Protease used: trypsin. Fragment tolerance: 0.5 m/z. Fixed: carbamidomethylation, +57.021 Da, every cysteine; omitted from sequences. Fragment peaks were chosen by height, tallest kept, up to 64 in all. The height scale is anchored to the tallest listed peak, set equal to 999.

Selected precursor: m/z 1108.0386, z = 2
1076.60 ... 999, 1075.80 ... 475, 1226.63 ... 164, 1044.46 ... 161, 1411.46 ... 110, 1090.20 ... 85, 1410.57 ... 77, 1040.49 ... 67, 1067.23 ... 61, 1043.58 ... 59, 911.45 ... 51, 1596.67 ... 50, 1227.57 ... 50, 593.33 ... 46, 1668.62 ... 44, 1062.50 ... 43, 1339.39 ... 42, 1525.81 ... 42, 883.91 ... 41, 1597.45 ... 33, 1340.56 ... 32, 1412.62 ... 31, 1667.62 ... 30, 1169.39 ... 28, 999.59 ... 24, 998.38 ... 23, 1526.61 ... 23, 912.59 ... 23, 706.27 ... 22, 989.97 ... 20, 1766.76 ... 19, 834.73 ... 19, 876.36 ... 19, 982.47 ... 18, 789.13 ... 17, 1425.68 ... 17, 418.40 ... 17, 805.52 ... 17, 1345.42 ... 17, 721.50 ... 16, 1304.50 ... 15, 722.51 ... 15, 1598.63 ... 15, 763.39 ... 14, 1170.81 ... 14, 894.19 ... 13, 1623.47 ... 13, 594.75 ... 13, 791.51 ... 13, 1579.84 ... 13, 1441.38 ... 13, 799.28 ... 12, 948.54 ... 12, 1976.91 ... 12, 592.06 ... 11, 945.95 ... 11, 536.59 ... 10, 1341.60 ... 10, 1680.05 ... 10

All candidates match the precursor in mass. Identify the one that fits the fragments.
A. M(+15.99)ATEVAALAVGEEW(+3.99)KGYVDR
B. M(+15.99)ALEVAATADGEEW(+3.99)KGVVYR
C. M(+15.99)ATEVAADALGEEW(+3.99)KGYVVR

Candidate C. The b and y ion matches total 11 for A, 11 for B and 23 for C.

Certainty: 90%
Ions assigned: y10 1226.63, y12 1410.57, y8 1040.49, y7 911.45, y14 1596.67, y10 iso1 1227.57, y5 593.33, y13 1525.81, y16^2+ 883.91, y15 1667.62, y9 1169.39, y7 iso1 912.59, y18-H2O^2+ 989.97, b13 1304.50